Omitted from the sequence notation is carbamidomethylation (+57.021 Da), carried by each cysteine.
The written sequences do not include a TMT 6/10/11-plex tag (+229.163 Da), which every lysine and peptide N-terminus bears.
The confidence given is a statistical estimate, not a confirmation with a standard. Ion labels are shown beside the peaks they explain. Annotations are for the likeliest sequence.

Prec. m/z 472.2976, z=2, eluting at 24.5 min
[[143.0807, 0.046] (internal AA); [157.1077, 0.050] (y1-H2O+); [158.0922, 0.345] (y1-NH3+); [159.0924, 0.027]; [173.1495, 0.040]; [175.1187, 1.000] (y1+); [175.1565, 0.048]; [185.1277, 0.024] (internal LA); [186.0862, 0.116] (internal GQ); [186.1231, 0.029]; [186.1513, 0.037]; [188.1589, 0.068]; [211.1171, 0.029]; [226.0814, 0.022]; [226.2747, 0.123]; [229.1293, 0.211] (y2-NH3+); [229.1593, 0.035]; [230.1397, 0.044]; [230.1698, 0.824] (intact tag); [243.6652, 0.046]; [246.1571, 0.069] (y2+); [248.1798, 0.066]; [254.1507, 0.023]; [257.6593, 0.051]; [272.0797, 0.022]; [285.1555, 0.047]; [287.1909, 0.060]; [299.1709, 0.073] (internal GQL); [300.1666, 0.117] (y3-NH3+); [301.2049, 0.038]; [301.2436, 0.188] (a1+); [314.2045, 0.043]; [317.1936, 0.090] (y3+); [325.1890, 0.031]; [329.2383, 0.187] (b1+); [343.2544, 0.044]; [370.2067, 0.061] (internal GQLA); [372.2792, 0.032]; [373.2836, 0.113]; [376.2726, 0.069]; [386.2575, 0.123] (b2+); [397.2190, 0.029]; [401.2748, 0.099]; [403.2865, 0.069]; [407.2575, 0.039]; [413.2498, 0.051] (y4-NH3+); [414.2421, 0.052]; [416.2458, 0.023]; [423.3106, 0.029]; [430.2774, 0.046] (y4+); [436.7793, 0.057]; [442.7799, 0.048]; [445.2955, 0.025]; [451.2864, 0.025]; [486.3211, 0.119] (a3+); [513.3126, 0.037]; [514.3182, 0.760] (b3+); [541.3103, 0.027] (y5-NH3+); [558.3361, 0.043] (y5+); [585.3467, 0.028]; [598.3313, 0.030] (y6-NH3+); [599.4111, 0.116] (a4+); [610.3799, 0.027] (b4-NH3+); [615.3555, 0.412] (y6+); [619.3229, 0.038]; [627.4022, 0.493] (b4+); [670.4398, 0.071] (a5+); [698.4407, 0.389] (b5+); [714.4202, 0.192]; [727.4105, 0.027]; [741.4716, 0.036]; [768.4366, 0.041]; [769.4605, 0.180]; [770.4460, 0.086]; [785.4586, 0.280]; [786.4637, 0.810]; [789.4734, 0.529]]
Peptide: VGQLAAR, 99%
Mods: only the fixed ones
Calculated mass: 942.5814 Da
Mass error: -0.7 ppm
Share of listed intensity explained: 61%
Backbone bonds with an ion: 6 of 6
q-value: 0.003
Measured neutral mass: 942.581 Da
Residues whose order the peaks leave open: none

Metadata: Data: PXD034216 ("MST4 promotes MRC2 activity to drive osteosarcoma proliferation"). Sampled organism(s): Homo sapiens. The sample: strain: SaOS-2; material: osteosarcoma cells; tmt mix: MST4 overexpression and empty vector control, three replicates each. For digestion, trypsin was used. Spectra were acquired by HCD fragmentation; the instrument was Orbitrap Fusion.